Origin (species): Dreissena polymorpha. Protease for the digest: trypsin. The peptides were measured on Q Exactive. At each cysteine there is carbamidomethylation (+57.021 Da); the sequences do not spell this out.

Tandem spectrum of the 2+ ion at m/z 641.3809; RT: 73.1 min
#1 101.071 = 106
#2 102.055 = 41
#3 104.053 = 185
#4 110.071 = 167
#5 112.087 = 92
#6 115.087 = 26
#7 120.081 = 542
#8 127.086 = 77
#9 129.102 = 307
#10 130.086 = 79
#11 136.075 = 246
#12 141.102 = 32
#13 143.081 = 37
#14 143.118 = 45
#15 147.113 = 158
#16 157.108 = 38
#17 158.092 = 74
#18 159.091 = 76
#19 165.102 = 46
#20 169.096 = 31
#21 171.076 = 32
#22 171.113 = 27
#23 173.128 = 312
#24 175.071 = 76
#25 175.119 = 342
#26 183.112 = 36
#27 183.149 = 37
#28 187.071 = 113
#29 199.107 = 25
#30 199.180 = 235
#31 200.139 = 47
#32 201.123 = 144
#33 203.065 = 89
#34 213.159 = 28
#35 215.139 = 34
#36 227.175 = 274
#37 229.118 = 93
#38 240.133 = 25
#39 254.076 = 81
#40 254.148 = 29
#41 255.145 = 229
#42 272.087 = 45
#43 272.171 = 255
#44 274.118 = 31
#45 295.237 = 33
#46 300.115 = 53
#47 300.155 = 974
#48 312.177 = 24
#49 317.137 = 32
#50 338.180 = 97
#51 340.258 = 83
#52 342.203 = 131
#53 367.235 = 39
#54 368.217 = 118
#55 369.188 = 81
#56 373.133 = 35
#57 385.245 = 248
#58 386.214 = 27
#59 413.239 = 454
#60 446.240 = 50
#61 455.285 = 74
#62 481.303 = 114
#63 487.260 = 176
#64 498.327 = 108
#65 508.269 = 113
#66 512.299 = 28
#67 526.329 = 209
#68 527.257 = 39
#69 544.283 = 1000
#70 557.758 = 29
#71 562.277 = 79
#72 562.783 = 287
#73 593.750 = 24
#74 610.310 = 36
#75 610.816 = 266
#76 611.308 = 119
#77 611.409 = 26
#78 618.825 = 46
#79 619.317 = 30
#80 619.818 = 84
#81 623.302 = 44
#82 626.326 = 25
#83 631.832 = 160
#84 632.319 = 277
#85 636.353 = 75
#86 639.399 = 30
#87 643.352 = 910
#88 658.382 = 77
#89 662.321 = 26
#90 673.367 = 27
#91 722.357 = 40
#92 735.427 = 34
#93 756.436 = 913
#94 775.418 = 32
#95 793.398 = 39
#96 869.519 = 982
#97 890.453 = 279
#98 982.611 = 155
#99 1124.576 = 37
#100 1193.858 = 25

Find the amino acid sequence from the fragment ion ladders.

At charge 2+, a precursor m/z of 641.3809 gives a neutral mass of 1280.747 Da.

Stepping through the y ions from the C-terminus, beginning from water plus a proton (19.018):
y1 175.119: +156.101 = R
y2 272.171: +97.052 = P
y3 386.214: +114.043 = N
y4 487.260: +101.046 = T
y5 544.283: +57.023 = G
y6 643.352: +99.069 = V
y7 756.436: +113.084 = L/I
y8 869.519: +113.083 = L/I
y9 982.611: +113.092 = L/I
Gap from the last y ion to MH+: 299.14 = a gap that may be L/I + W (this step gives no order)

The b ions, taken from the N-terminus, build up from a proton (1.007):
b 187.071: +186.064 = a gap that may be W, or A + D, or E + G (this step gives no order)
b 300.155: +113.084 = L/I
b 413.239: +113.084 = L/I

These steps get as far as [186.064 Da]LLLLVGTNPR, leaving the gaps open. L is written for L/I.

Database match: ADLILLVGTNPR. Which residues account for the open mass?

186.064: AD, 186.064 by calculation
Total: 1280.745 Da calculated, 1280.747 Da from the precursor.

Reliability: 0.99
Peak labels: R-17 immonium at 112.09; y1-18 at 157.11; y1-17 at 158.09; y1 at 175.12; b2 at 187.07; internal LI-28 at 199.18; internal DL-28 at 201.12; internal LV at 213.16; internal LI at 227.18; internal DL at 229.12; y2-17 at 255.15; y2 at 272.17; b3 at 300.16; internal LIL at 340.26; internal DLI at 342.20; y3-17 at 369.19; a4 at 385.25; y3 at 386.21; b4 at 413.24; internal DLIL at 455.29; y4 at 487.26; y5-17 at 527.26; y5 at 544.28; y6-17 at 626.33; y6 at 643.35; y7 at 756.44; y8 at 869.52; y9 at 982.61